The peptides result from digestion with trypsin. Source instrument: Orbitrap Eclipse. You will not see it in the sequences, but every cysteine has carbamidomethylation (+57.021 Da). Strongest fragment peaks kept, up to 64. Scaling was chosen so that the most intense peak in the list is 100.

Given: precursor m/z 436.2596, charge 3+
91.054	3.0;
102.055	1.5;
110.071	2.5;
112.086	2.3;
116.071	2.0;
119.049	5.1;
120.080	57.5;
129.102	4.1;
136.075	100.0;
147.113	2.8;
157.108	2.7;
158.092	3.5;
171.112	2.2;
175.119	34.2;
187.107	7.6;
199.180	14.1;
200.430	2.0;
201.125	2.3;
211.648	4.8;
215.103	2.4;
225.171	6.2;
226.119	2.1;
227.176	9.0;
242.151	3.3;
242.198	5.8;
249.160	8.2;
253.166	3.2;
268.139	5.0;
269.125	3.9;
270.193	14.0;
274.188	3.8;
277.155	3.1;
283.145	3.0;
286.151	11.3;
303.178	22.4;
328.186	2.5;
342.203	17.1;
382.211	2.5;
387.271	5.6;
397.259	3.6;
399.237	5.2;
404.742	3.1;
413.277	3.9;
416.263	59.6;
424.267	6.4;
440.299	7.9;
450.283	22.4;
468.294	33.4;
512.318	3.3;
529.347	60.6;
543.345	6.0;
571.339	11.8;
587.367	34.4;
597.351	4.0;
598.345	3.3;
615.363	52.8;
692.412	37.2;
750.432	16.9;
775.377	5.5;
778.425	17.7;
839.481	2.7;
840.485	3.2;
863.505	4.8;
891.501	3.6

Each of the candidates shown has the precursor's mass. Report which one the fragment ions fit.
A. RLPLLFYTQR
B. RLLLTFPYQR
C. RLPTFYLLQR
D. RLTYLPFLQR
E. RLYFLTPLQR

RLPTFYLLQR, candidate C.

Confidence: 99%
Peak identities:
136.08	imm(Y)
529.35	y4
416.26	y3
120.08	imm(F)
615.36	b5
692.41	y5
587.37	a5
175.12	y1
468.29	b4
303.18	y2
450.28	b4-H2O
778.43	b6
750.43	a6
199.18	int. LL-CO
270.19	b2
286.15	y2-NH3
227.18	int. LL
249.16	int. YL-CO
440.30	a4
242.20	a2
399.24	y3-NH3
597.35	b5-H2O
158.09	y1-NH3
242.15	int. LQ
512.32	y4-NH3
253.17	b2-NH3
277.16	int. YL
839.48	y6
157.11	y1-H2O
112.09	imm(R-NH3)